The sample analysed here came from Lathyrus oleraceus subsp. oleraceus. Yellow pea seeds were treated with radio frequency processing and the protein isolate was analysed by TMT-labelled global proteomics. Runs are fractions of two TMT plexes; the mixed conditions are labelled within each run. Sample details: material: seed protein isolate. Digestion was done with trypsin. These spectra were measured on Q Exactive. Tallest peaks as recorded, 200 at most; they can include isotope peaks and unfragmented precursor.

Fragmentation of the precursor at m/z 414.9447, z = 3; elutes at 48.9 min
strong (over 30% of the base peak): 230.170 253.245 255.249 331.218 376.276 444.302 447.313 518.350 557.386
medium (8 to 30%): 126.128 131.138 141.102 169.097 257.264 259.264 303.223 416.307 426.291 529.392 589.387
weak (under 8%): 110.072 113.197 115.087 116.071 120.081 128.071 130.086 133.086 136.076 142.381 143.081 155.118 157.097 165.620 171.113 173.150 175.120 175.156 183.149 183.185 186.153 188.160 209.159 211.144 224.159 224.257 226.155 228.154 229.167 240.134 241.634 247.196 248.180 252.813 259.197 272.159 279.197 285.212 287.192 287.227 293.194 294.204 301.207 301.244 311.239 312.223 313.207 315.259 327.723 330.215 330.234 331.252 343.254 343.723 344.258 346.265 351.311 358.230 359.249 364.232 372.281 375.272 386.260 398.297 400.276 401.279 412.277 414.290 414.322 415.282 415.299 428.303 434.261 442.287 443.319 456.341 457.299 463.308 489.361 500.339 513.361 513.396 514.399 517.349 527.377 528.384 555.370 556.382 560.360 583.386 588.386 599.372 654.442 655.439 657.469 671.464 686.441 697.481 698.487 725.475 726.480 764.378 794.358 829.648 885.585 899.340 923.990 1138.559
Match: [+229.1629]-TLLPAAAK[+229.1629], probability 0.99
Mods: a TMT 6/10/11-plex tag on the N-terminus and a TMT 6/10/11-plex tag on K8 | Mass error: +0.8 ppm | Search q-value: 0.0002 | Neutral mass: 1241.812 Da | Residues whose order the peaks leave open: none
Fragment assignments:
* 444.302 = b2
* 557.386 = b3
* 331.218 = b1
* 447.313 = y2
* 376.276 = y1
* 518.350 = y3
* 230.170 = intact tag
* 589.387 = y4
* 126.128 = tag reporter
* 169.097 = int PA
* 529.392 = a3
* 141.102 = int PA-CO
* 131.138 = tag reporter
* 303.223 = a1
* 426.291 = b2-H2O
* 725.475 = b5
* 686.441 = y5
* 240.134 = int PAA
* 697.481 = a5
* 654.442 = b4
* 115.087 = int AA-CO
* 143.081 = int AA
* 359.249 = y1-NH3
* 500.339 = y3-H2O
* 211.144 = int LP
* 343.723 = y5++
* 224.159 = y2++
* 183.149 = int LP-CO
* 698.487 = a5 isotope
* 726.480 = b5 isotope